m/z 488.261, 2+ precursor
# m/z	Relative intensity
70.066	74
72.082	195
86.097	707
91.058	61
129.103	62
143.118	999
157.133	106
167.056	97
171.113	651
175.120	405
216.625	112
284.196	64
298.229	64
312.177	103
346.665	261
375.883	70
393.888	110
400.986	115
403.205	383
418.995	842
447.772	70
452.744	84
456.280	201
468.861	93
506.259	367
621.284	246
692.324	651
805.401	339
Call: AVIADGHHR
Chance of being right: 0.99
Other candidates: -
Modifications: none
Theoretical neutral mass: 974.5046 Da
Protein match: DUF1015 domain-containing protein (FRAAL5189, Q0RFB7)
Protein positions: 209-217
Protein's organism: Frankia alni
Neutral mass: 974.507 Da
Annotation:
72.082  imm V
86.097  imm L/I
143.118  a2
171.113  b2
175.120  y1
284.196  b3
312.177  y2
346.665  y6 2+
403.205  y7 2+
452.744  y8 2+
506.259  y4
621.284  y5
692.324  y6
805.401  y7

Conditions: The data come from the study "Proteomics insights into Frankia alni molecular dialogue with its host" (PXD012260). The sample was obtained from Frankia alni ACN14a. Sample conditions: strain: ACN14a. Digestion was done with trypsin. Note that the instrument was Q Exactive.